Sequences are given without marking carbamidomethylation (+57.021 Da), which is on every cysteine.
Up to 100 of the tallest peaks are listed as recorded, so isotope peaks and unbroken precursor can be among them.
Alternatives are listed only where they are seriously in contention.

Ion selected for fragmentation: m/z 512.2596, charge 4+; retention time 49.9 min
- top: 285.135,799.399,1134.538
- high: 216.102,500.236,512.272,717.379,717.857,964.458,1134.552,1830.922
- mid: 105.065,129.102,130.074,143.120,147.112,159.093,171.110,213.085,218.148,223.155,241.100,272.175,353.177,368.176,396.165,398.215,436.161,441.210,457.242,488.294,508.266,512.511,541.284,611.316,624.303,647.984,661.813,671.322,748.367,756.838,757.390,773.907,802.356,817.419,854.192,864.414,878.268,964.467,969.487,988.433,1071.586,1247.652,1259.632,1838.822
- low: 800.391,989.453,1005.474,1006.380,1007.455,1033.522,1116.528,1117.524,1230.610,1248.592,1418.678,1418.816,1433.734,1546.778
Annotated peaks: y1 +K 147.112 | y6 748.367 | y8 +TD 964.458 | y10 +GL 1134.552 | y11 +I 1247.652 | y12 +W 1433.734 | y13 +I 1546.778 | y13^2 773.907 | y15 +FH 1830.922 | b2 +SQ 216.102 | b6 799.399 | b8 +IG 969.487 | y1-H2O 129.102 | y10-H2O 1116.528 | y11-NH3 1230.610 | imm W 159.093 | y10-H2O iso1 1117.524
Call: SQFHIWIGLTDRDGSWK (prob. 99%)
Modified residues: none
Formula: C94H136N26O26
Error: -1.3 ppm
Cleavages seen: 9 of 16
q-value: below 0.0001
Order not shown by the fragments: S1-Q2, F3-H4, T10-D11, R12-W16

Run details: Cleaved with trypsin.